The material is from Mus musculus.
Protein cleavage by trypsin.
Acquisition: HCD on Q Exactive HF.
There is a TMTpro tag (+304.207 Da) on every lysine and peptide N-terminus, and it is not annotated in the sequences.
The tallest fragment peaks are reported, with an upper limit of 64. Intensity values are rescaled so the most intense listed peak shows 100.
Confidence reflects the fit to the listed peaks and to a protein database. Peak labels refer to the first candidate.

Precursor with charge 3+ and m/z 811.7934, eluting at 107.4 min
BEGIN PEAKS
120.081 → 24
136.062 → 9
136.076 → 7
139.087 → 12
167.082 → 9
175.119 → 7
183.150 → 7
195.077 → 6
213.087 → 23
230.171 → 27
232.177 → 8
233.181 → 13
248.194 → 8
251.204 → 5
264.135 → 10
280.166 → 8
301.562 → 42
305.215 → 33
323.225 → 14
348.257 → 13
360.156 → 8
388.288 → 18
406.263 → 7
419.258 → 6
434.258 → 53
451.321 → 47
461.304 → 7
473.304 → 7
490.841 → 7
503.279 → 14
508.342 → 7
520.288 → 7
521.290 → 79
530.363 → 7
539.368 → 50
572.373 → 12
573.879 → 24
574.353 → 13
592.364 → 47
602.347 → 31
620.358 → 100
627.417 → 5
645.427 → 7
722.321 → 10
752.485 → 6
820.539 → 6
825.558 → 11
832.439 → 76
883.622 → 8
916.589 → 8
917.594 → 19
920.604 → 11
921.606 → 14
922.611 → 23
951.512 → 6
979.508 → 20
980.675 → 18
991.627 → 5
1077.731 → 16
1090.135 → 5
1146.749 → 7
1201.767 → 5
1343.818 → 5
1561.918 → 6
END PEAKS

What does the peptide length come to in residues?
Residues: 13.

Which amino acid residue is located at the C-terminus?
Residue: lysine (K).

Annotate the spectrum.
451.321,y1 +K
883.622,y2 +K
980.675,y3 +P
490.841,y3²⁺
1077.731,y4 +P
539.368,y4²⁺
434.258,b1 +E
521.290,b2 +S
620.358,b3 +V
832.439,b5 +PD
979.508,b6 +F
1146.749,y5-H3PO4
573.879,y5-H3PO4²⁺
752.485,y8-H3PO4²⁺
503.279,b2-H2O
602.347,b3-H2O
406.263,a1
592.364,a3
951.512,a6
213.087,internal PD
360.156,internal PDF
530.363,internal PK
627.417,internal PPK
120.081,imm(F)
305.215,intact tag

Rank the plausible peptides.
ESVPDFPLS(ph)PPKK [99%]

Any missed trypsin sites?
1 altogether: after K12.

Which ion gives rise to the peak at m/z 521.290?
It is b2 at m/z 521.290: the first 2 residues (ES), charge 1+.

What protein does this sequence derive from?
Stathmin (Stmn1, P54227), residues 30 to 42.